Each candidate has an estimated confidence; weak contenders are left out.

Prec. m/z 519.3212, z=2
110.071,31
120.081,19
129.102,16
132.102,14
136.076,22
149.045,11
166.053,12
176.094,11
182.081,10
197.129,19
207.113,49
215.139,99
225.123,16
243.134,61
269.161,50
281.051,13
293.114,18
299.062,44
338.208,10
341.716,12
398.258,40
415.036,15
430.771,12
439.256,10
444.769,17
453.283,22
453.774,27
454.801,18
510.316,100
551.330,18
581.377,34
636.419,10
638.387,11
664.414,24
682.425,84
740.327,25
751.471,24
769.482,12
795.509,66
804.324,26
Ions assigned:
110.071: H immonium
132.102: y1
215.139: a2
225.123: b2-H2O
243.134: b2
269.161: y2
338.208: b3-H2O
341.716: y6++
398.258: y7++
439.256: b4-H2O
444.769: b8-H2O++
453.283: y4
453.774: b8++
454.801: y8++
510.316: precursor-H2O++
581.377: y5
638.387: b6-H2O
664.414: y6-H2O
682.425: y6
751.471: b7-H2O
769.482: b7
795.509: y7
Suggested sequence: ELLTKALHL 99%
Chemical formula: C48H84N12O13
Backbone bonds with an ion: 7 of 8
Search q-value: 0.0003
From protein: E3 SUMO-protein ligase PIAS1 (PIAS1, O75925)
Taxon: Homo sapiens
Precursor neutral mass: 1036.628 Da
Order taken from the database: A6-L7

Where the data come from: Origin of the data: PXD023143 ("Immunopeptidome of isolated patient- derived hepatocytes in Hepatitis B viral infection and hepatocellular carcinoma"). The specimen is from Homo sapiens. The sample: extract: HLA-I bound peptides (immunoprecipitation). No enzymatic digestion preceded the measurement of these peptides. Instrument = Orbitrap Fusion Lumos; fragmentation = HCD.